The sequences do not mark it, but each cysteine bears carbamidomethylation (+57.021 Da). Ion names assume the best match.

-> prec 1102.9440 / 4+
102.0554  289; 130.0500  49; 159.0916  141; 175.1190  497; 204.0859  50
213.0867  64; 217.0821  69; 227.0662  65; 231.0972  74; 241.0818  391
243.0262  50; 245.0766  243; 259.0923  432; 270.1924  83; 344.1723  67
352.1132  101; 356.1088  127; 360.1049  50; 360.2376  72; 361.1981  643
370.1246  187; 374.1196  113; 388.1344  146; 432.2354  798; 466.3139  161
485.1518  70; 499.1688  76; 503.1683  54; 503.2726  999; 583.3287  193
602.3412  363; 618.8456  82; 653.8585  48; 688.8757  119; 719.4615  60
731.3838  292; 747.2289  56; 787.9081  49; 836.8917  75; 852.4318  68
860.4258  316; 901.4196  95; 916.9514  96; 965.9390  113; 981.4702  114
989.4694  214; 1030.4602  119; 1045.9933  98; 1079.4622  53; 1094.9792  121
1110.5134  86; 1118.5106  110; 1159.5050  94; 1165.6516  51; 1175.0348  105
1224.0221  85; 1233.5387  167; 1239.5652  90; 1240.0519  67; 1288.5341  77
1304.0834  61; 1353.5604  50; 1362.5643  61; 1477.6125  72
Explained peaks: immonium E at 102.0554, immonium W at 159.0916, y1 at 175.1190, int. ED-CO at 217.0821, int. ED-H2O at 227.0662, int. EE-CO at 231.0972, int. EE-H2O at 241.0818, int. ED at 245.0766, int. EE at 259.0923, b2 at 270.1924, y2-NH3 at 344.1723, int. EED-H2O at 356.1088, int. DED at 360.1049, b6++ at 360.2376, y2 at 361.1981, int. EEE-H2O at 370.1246, int. EED at 374.1196, int. EEE at 388.1344, y3 at 432.2354, b4 at 466.3139, y4 at 503.2726, b10++ at 583.3287, y5 at 602.3412, b11++ at 618.8456, b13-H3PO4++ at 688.8757, b6 at 719.4615, y6 at 731.3838, b15-H3PO4++ at 836.8917, y7 at 860.4258, b16-H3PO4++ at 901.4196, b17-H3PO4++ at 965.9390, y8 at 989.4694, b18-H3PO4++ at 1030.4602, b19-H3PO4++ at 1094.9792, y9 at 1118.5106, b20-H3PO4++ at 1159.5050, b10 at 1165.6516, b21-H3PO4++ at 1224.0221, y10 at 1233.5387, b22-H3PO4++ at 1288.5341, y12 at 1477.6125
Peptide call: RLPVPRPSFDAS(ph)AS(ph)EEEEEEEEEEDEDEEEEVAAWR
Conf.: 0.99
Modified residues: phosphorylation on S12 and phosphorylation on S14
Calculated monoisotopic mass: 4407.7377 Da
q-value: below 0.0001
Source protein: Sentrin-specific protease 3 (SENP3, Q9H4L4)
Protein positions: 62-97
Species: Homo sapiens
Precursor neutral mass: 4407.747 Da
Order not shown by the fragments: R1-L2, P3-V4, P5-R6, P7-D10, S12-E24, D25-E26

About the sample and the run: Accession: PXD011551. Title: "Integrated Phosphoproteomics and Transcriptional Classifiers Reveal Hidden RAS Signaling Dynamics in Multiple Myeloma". Species: Homo sapiens. Cells lysed in guanidine HCl, trypsin digested, desalted on C18, phosphopeptides enriched by Fe3+-IMAC; nanoLC 3.5 h gradient on C18, Q Exactive Plus, data-dependent HCD, label-free. Conditions of this sample: health: multiple myeloma; strain: AMO-1; extract: phosphopeptide enrichment (Fe3+-IMAC). Proteins were digested with trypsin. The instrument was Q Exactive Plus, and the fragmentation method was HCD.